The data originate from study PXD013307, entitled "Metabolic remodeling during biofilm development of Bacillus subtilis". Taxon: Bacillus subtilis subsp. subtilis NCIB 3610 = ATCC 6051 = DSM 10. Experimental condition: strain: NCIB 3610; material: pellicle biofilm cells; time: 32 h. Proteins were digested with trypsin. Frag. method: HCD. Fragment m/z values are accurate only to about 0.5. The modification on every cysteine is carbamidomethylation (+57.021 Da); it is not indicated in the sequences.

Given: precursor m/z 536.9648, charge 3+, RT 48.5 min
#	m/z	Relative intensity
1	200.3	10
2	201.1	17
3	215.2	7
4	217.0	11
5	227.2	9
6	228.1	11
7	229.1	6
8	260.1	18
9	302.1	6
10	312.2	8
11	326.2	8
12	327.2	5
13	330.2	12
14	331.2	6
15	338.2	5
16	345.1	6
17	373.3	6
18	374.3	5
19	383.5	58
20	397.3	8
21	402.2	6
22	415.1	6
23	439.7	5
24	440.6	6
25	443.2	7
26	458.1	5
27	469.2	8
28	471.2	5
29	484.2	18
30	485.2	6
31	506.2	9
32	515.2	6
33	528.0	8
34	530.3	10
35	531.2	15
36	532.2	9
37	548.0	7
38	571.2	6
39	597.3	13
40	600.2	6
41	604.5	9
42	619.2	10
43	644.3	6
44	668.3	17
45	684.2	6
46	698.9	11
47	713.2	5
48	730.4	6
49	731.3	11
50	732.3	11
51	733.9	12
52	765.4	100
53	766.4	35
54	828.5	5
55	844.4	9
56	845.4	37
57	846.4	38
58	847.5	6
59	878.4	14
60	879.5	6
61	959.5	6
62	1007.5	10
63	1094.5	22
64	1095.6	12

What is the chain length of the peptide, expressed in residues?
16 residues long.

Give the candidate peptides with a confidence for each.
AAAGMLSELPAISHLK
Confidence: 0.99

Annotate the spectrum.
| m/z | ion |
|---|---|
| 260.1 | y2 |
| 383.5 | y7²⁺ |
| 397.3 | y3 |
| 402.2 | b5 |
| 439.7 | y8²⁺ |
| 471.2 | b10²⁺ |
| 484.2 | y4 |
| 485.2 | y4 13C |
| 515.2 | b6 |
| 531.2 | p-H2O³⁺ |
| 597.3 | y5 |
| 604.5 | y11²⁺ |
| 668.3 | y6 |
| 698.9 | y13²⁺ |
| 713.2 | b8-H2O |
| 731.3 | b8 |
| 733.9 | y14²⁺ |
| 765.4 | y7 |
| 766.4 | y7 13C |
| 844.4 | b9 |
| 878.4 | y8 |
| 879.5 | y8 13C |
| 1007.5 | y9 |
| 1094.5 | y10 |
| 1095.6 | y10 13C |

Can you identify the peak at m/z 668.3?
Peak m/z 668.3 -> y6: the last 6 residues (AISHLK), charge 1+.

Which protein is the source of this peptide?
Coproporphyrinogen III oxidase (cgoX, P32397), residues 289 to 304.

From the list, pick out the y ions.
y2, y3, y4, y5, y6, y7, y8, y9, y10, y11, y13 and y14.